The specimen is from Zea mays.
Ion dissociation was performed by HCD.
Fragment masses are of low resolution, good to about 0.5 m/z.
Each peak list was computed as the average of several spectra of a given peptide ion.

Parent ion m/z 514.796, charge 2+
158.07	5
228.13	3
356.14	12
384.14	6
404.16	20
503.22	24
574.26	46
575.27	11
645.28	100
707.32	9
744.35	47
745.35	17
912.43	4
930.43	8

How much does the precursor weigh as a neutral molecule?
1027.577 Da, obtained as 2 × (m/z − 1.00728).

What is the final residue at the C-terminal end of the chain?
R = arginine.

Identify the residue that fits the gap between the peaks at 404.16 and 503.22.
The gap comes to 99.06. The residue that fits is valine (V), residue mass 99.07.

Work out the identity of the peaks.
y1-NH3+ 158.07; y2-H2O+ 228.13; a4+ 356.14; b4+ 384.14; y4+ 404.16; y5+ 503.22; y6+ 574.26; y6+ M+1 575.27; y7+ 645.28; y8+ 744.35; y8+ M+1 745.35; y10-NH3+ 912.43

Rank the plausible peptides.
VGQVAAVASAR 99%

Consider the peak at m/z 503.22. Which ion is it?
m/z 503.22: y5+, the last 5 residues (VASAR), charge 1+.